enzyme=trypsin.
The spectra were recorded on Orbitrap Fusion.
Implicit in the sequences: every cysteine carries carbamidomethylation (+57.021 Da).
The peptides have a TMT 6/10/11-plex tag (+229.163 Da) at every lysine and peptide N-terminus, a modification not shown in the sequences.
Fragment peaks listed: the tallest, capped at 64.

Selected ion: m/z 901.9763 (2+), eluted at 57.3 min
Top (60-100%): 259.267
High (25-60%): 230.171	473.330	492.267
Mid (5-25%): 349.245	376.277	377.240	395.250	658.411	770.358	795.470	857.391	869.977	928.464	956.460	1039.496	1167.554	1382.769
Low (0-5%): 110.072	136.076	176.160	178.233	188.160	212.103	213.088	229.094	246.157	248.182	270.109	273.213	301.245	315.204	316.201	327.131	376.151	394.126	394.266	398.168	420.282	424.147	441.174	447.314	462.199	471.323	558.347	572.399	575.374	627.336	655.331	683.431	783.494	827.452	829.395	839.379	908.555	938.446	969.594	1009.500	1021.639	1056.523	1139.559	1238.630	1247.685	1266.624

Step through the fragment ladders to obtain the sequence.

The precursor ion at m/z 901.9763 carries charge 2+, so its neutral mass is 1801.938 Da.

y ladder, read from the C-terminal end, beginning with water plus a proton (19.018):
y1 376.277: +357.259 = K(+229.16)
y2 473.330: +97.053 = P
y3 572.399: +99.069 = V
What is left from the last y ion to MH+: 1230.55 = an unread stretch

b ladder (N-terminus first), start = proton (1.007):
b1 377.240: +376.233 = F with the terminal +229.16
b2 492.267: +115.027 = perhaps D
b3 655.331: +163.064 = Y
b4 770.358: +115.027 = D
b5 857.391: +87.033 = S
b6 956.460: +99.069 = V

From b 956.460, y 572.399 and the neutral mass: 275.09 = maybe M(+15.99) + Q; order not shown

These steps get as far as F[gap 115.027]YDSV[gap 275.09]VPK, leaving the gaps open.

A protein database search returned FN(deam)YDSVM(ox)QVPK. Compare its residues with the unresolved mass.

N(deam) accounts for the 115.027 gap (calc. 115.027).
M(ox)Q accounts for the 275.09 gap (calc. 275.094).
The whole peptide comes to 1801.933 Da, against 1801.938 measured.

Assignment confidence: high, 99%
Interpreted peaks:
* 136.076 = imm. Y
* 230.171 = cleaved tag
* 349.245 = a1
* 376.277 = y1
* 377.240 = b1
* 394.126 = internal-N(deam)YD
* 462.199 = internal-SVM(ox)Q
* 473.330 = y2
* 492.267 = b2
* 572.399 = y3
* 627.336 = a3
* 655.331 = b3
* 683.431 = y4-NH3
* 770.358 = b4
* 783.494 = y5-CH4SO
* 829.395 = a5
* 839.379 = b5-H2O
* 857.391 = b5
* 869.977 = parent-CH4SO++
* 928.464 = a6
* 938.446 = b6-H2O
* 956.460 = b6
* 969.594 = y7-CH4SO
* 1039.496 = b7-CH4SO
* 1167.554 = b8-CH4SO
* 1247.685 = y9-CH4SO
* 1266.624 = b9-CH4SO